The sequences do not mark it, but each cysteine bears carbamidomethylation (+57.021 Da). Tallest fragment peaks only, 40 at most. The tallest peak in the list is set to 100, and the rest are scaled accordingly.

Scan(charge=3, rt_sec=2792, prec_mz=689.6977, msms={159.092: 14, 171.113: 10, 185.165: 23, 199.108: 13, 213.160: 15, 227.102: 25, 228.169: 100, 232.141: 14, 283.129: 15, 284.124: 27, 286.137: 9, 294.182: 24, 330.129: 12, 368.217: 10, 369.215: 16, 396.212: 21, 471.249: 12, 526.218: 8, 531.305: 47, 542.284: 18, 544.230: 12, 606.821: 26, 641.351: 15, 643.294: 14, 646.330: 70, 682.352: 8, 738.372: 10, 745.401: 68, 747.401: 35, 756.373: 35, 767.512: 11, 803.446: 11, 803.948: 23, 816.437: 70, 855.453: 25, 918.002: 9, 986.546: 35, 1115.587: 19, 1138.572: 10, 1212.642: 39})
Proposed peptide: LVEEAVDVPEGLAVDWIGR - 99%
Mods: none
Precursor error: +1.4 ppm
Species: Equus caballus
Fragment annotation:
ion	m/z
y2+	232.141
y4+	531.305
y5+	646.330
y6+	745.401
y7+	816.437
y9+	986.546
y10+	1115.587
y11+	1212.642
y11++	606.821
b2+	213.160
b4+	471.249
b5+	542.284
b6+	641.351
b7+	756.373
b8+	855.453
b11+	1138.572
b7-H2O+	738.372
a2+	185.165
internal AV	171.113
internal PE-CO	199.108
internal PE	227.102
internal PEG	284.124
internal EEA	330.129
W immonium	159.092

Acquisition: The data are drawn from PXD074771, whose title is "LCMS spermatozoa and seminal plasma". The origin of the sample is Equus caballus. Paired proteomic comparison of seminal plasma and spermatozoa fractions obtained from the same ejaculates of adult stallions. The aim is to compare abundance-based functional specialization between the two semen compartments. enzyme=trypsin. Spectra were acquired by HCD fragmentation; the instrument was Q Exactive HF.